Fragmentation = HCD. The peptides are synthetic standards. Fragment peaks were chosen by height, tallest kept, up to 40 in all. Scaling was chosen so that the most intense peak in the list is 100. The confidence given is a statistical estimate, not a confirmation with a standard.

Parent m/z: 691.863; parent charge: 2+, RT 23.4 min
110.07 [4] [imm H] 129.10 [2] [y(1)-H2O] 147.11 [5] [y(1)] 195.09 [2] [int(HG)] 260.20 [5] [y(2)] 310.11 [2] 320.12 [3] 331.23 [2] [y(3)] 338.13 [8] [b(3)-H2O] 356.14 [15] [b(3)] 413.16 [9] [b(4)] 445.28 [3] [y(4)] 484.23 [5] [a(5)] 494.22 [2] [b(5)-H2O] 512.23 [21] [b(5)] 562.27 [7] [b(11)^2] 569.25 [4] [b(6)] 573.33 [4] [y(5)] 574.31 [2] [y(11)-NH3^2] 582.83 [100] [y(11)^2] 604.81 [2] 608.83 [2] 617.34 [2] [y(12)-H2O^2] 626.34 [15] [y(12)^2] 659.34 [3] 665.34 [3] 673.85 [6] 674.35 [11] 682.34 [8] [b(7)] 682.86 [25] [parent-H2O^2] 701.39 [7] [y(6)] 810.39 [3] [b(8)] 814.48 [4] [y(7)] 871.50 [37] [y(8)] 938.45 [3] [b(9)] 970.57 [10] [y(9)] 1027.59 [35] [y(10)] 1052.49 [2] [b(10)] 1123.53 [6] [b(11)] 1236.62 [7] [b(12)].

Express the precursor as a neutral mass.
1381.711 Da, the result of (m/z minus 1.00728) times 2.

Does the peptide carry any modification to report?
No, nothing to report.

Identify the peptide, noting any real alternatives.
MSHGVGLQQNALK
P(correct): 99%

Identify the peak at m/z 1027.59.
At m/z 1027.59 the ion is y(10), which denotes the last 10 residues (GVGLQQNALK), charge 1+.